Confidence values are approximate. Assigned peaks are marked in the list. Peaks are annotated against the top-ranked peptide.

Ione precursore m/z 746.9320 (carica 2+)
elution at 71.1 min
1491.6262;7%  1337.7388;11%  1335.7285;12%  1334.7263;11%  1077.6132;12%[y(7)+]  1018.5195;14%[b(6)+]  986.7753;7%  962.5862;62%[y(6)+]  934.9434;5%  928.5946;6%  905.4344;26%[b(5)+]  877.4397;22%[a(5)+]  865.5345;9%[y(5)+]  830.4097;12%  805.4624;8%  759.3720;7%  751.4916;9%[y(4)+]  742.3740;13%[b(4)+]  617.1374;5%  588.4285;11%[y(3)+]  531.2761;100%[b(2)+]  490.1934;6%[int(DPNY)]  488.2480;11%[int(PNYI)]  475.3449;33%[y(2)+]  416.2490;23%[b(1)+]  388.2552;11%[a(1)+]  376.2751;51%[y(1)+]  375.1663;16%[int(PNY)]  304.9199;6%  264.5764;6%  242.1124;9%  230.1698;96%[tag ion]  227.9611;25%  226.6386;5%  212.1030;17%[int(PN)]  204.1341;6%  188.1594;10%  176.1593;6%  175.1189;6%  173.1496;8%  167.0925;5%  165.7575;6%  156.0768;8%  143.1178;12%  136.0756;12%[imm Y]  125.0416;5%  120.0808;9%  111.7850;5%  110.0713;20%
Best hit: [TMT6plex]-WDPNYIVK[TMT6plex]
Estimated confidence: 99%
PTMs: a TMT 6/10/11-plex tag on the N-terminus and a TMT 6/10/11-plex tag on K8
Calculated monoisotopic mass: 1491.8491 Da
Mass error: +0.2 ppm
Share of listed intensity explained: 69%
Backbone bonds with an ion: 7 of 7
Precursor neutral mass: 1491.849 Da

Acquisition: Sampled organism(s): Drosophila melanogaster. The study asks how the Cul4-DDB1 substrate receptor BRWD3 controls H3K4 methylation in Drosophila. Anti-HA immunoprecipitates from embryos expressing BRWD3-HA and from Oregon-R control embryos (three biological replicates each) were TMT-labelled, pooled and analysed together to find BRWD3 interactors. Recorded for this sample: material: embryos; time: 18-24 h after egg laying; extract: anti-HA immunoprecipitation; mixed conditions: BRWD3-HA IP and Oregon-R control IP, 3 replicates each. The protease here was trypsin. Data were collected with HCD fragmentation on Orbitrap Fusion.